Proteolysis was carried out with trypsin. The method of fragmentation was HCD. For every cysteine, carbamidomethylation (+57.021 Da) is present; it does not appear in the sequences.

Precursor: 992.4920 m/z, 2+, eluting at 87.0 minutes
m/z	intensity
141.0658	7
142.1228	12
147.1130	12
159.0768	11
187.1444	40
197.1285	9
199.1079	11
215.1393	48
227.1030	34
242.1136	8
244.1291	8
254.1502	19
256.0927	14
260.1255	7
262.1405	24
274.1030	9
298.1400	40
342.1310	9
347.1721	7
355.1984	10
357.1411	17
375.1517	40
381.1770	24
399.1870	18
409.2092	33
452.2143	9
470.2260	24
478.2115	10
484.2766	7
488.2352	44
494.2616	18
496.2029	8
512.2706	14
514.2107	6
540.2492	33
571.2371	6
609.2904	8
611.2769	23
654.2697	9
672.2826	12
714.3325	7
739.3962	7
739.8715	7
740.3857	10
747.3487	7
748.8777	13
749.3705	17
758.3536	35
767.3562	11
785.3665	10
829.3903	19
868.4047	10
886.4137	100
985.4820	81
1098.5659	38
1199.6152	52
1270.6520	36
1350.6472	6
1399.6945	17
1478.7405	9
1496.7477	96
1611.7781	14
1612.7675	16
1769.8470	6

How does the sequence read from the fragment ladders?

The neutral mass of the precursor (m/z 992.4920, 2+) is 1982.969 Da.

y-ion ladder, read starting at the C-terminus, from H2O plus a proton (19.018):
y1 147.1130: +128.0952 = K
y2 262.1405: +115.0275 = D
y3 409.2092: +147.0687 = F
y4 540.2492: +131.0400 = M
y6 758.3536: +218.1044 = possibly A + F (order not shown)
y7 829.3903: +71.0367 = A
y ion 985.4820: +156.0917 = possibly R, or G + V (order not shown)
y ion 1199.6152: +214.1332 = possibly L/I + T (order not shown)
y ion 1270.6520: +71.0368 = A
y ion 1399.6945: +129.0425 = E
y ion 1496.7477: +97.0532 = P
y ion 1611.7781: +115.0304 = D
y ion 1769.8470: +158.0689 = possibly A + S, or G + T (order not shown)
The gap from the last y ion to the whole peptide (MH+) is 214.13, which corresponds to possibly L/I + T (order not shown)

Beginning at a proton (1.007), read the b ions from the N-terminus:
b2 215.1393: +214.1320 = possibly L/I + T (order not shown)
b ion 488.2352: +273.0959 = possibly C(+57.02) + L/I, or S + W (order not shown)
b ion 714.3325: +226.0973 = possibly E + P (order not shown)
b ion 785.3665: +71.0340 = A
b ion 886.4137: +101.0472 = T
b ion 1098.5659: +212.1522 = possibly L/I + V (order not shown)

Joining the ladders at b 886.4137 and y 985.4820: 113.09 = L/I
Joining the ladders at b 1098.5659 and y 985.4820: 99.06 = V
Joining the ladders at b 1098.5659 and y 829.3903: 57.03 = G

So far the sequence reads [214.1320][158.0689]DPEATLVGA[218.1044]MFDK, with masses in place of the unread parts. L = Leu or Ile.

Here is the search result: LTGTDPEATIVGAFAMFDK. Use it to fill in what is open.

LT weighs 214.132, for the gap of 214.1320.
GT weighs 158.069, for the gap of 158.0689.
FA weighs 218.106, for the gap of 218.1044.
Total: 1982.966 Da calculated, 1982.969 Da from the precursor.

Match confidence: 99%
Marked peaks:
ion	m/z
b9	886.4137
y14	1496.7477
y9	985.4820
y11	1199.6152
b2	215.1393
b5	488.2352
internal TGTD	375.1517
a2	187.1444
internal PEA	298.1400
b11	1098.5659
y12	1270.6520
y6	758.3536
internal PE	227.1030
y3	409.2092
y4	540.2492
b5-H2O	470.2260
y2	262.1405
y7	829.3903
b3-H2O	254.1502
internal PEAT	399.1870
y13	1399.6945
internal PEATI	512.2706
internal GTD-H2O	256.0927
y15	1611.7781
y14 2+	748.8777
y1	147.1130
internal PE-CO	199.1079
b8-H2O	767.3562
internal TG	159.0768
b4-H2O	355.1984
b8	785.3665
b9-H2O	868.4047
internal DPE	342.1310
internal GTD	274.1030
b2-H2O	197.1285
y14-H2O	1478.7405
internal TGT-H2O	242.1136
y2-H2O	244.1291
internal TGT	260.1255
b7	714.3325
internal GAFA	347.1721
internal TG-H2O	141.0658
y14-H2O 2+	739.8715
y17	1769.8470